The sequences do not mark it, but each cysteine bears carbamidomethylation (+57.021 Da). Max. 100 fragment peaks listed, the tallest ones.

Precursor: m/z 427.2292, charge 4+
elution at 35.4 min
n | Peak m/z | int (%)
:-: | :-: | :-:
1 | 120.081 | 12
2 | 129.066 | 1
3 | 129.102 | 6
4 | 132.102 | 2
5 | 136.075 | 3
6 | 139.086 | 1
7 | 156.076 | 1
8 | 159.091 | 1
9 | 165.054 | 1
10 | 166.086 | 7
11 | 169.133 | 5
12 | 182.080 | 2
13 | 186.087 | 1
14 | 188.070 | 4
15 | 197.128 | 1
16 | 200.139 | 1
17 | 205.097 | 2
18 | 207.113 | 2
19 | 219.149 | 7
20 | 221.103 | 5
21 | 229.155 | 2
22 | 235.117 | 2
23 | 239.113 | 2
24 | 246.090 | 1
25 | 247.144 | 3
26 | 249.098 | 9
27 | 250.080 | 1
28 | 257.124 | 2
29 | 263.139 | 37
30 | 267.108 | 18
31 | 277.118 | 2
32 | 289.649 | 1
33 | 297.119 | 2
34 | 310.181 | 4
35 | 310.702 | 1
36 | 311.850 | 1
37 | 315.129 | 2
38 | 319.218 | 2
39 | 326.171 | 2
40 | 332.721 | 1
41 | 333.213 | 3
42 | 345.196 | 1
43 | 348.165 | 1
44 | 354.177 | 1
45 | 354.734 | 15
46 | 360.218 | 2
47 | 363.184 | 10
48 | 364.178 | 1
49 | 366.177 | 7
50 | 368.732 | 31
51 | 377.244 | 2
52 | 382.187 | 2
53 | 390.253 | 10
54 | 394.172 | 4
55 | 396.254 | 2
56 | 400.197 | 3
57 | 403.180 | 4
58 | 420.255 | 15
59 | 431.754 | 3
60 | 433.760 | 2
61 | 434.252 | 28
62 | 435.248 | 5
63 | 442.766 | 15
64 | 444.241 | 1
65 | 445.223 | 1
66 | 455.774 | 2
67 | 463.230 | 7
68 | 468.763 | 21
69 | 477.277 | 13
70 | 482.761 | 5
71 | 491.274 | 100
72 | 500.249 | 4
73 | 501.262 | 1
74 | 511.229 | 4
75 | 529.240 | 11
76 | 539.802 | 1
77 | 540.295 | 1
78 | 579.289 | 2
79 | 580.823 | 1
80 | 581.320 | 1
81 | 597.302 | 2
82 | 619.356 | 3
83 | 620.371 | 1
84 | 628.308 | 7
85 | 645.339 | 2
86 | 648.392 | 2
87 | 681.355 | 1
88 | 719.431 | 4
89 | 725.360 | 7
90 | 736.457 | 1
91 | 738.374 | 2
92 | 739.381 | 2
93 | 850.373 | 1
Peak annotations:
166.086	y1+
263.139	y2+
400.197	y3+
529.240	y4+
628.308	y5+
725.360	y6+
363.184	y6++
333.213	b6++
736.457	b7+
368.732	b7++
434.252	b8++
491.274	b9++
539.802	b10++
382.187	y3-H2O+
511.229	y4-H2O+
354.177	y6-H2O++
648.392	b6-NH3+
719.431	b7-NH3+
360.218	b7-NH3++
482.761	b9-NH3++
580.823	b11-NH3++
645.339	b12-NH3++
169.133	PV-CO internal
197.128	PV internal
235.117	HP internal
239.113	EH-CO internal
246.090	MN internal
249.098	EH-H2O internal
267.108	EH internal
326.171	PVE internal
348.165	VEH-H2O internal
366.177	VEH internal
463.230	PVEH internal
120.081	immonium F
581.320	b11-NH3++ M+1
Best match: PRVRGVAMNPVEHPF (prob. 99%)
Backbone bonds with an ion: 9 of 14
Protein: Large ribosomal subunit protein uL2 (RPL8, P62917)
Residues: 197-211
Observed mass: 1704.888 Da
Order not shown by the fragments: P1-V6

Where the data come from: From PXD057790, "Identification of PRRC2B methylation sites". organism=Homo sapiens. Sample details: strain: HEK 293T; extract: chymotrypsin digest. Proteolysis: chymotrypsin. Tandem mass spectra were obtained on Q Exactive by means of HCD fragmentation.